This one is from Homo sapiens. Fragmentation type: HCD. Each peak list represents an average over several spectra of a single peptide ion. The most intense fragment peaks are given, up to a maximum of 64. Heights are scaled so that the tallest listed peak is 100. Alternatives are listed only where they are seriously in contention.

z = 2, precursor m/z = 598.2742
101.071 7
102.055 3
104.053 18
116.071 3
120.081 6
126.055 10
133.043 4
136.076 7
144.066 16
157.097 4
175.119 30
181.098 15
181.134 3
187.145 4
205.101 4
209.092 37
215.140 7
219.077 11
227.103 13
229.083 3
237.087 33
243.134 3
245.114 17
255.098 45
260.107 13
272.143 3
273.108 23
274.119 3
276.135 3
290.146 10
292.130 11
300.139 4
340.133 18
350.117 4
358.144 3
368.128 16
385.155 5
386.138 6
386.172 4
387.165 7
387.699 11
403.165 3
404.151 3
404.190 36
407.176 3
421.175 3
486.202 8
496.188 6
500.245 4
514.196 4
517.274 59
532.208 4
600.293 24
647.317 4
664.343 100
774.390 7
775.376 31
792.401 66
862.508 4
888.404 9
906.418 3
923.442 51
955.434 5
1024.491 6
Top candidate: [+42.0106]-ETMQFLNDR [99%]
Formula: C50H78N14O18S
Explained intensity: 67%
Labelled peaks:
- Imm-Q, 101.071
- Imm-E, 102.055
- Imm-M, 104.053
- Imm-F, 120.081
- a1, 144.066
- y1, 175.119
- a2, 245.114
- b2-H2O, 255.098
- MQ internal, 260.107
- b2, 273.108
- QF internal, 276.135
- y2, 290.146
- b3-H2O, 386.138
- y3-NH3, 387.165
- y6-H2O(2+), 387.699
- b3, 404.151
- y3, 404.190
- MQF internal, 407.176
- y4-NH3, 500.245
- b4-H2O, 514.196
- y4, 517.274
- b4, 532.208
- y5-NH3, 647.317
- y5, 664.343
- y6-H2O, 774.390
- y6-NH3, 775.376
- y6, 792.401
- y7, 923.442
- y8, 1024.491